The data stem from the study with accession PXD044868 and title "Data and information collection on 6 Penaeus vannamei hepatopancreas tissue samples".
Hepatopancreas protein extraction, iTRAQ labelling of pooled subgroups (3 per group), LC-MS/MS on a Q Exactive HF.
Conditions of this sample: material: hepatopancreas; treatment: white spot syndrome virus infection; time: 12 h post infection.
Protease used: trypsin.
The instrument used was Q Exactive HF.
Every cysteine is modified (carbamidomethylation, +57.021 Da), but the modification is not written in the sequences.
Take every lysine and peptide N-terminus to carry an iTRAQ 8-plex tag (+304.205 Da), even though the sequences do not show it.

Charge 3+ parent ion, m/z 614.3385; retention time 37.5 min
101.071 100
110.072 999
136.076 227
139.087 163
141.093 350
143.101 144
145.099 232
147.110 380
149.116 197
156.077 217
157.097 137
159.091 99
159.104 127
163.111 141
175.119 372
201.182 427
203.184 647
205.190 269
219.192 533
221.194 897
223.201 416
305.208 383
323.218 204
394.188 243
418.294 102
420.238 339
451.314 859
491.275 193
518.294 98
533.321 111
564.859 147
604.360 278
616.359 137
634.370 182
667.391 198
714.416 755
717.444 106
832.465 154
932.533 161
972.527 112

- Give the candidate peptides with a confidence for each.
  DAILDGTHPVTLER
P(correct): 99%
Lower-ranked matches: nothing close

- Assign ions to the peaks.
    110.072 H immonium
  175.119 y1
  420.238 b1
  491.275 b2
  518.294 y4
  604.360 b3
  714.416 y6
  717.444 b4
  832.465 b5
  972.527 b7-H2O

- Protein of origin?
  Putative talin-1-like (C7M84_017127, A0A423SL58), residues 114 to 127.

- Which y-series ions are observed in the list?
  y1, y4 and y6.

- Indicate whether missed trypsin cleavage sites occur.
  None present.